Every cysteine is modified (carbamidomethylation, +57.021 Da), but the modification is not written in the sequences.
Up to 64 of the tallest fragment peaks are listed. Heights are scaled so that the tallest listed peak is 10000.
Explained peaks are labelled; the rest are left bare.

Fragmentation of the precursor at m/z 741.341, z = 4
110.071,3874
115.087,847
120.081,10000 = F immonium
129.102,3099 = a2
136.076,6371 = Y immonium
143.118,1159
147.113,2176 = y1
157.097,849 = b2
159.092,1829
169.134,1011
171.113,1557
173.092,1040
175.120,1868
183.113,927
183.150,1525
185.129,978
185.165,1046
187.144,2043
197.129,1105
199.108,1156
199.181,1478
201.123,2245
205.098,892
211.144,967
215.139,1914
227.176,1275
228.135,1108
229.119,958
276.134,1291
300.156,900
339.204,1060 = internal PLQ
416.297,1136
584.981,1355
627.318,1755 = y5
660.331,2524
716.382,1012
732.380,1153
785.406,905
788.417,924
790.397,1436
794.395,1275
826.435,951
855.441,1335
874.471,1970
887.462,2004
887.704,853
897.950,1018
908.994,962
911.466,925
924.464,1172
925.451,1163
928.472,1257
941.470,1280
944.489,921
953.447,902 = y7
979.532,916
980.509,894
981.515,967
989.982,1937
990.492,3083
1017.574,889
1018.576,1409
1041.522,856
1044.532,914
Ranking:
#1 VGNIEYFGM(ox)GGYYGFPLQYYPYYGK [0.60]
Observed mass: 2961.335 Da

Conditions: Species in the dataset: Homo sapiens and Mus musculus. Conditions of this sample: strain: C57BL/6; material: cerebellum; genotype: Sacs knockout; extract: whole tissue lysate (8 M urea); method: Orbitrap Exploris 480. Digestion enzyme: trypsin. Fragmented using HCD.